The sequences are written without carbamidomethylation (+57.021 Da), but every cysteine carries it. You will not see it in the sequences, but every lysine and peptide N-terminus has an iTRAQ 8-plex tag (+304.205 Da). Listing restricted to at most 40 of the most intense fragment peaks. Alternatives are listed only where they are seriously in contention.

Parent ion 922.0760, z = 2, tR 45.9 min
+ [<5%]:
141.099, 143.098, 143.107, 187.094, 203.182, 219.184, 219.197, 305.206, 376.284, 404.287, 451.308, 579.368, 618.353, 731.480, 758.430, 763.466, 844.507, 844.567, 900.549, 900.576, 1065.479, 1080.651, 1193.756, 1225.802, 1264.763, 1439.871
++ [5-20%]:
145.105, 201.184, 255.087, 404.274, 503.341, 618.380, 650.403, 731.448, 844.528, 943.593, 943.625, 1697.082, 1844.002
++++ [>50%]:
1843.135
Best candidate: VVDLIVHIAKQ - firm, 99%
Formula: C71[13C]14H147N21[15N]2O21 | Calculated monoisotopic mass: 1842.1552 Da | Intensity explained: 29% | Backbone bonds with an ion: 10 of 10 | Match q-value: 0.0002 | Neutral mass: 1842.137 Da
What each peak is:
mz,ion
618.38,b3
731.45,b4
503.34,b2
844.53,b5
943.63,b6
650.40,y3
1697.08,b10
1080.65,b7
404.29,b1
1225.80,y8
900.55,y5
1193.76,b8
1439.87,y10
579.37,y2
376.28,a1
1264.76,b9

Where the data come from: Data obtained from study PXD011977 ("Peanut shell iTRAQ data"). The origin of the sample is Arachis hypogaea. The peptides come from proteins digested with trypsin. Instrument: TripleTOF 5600.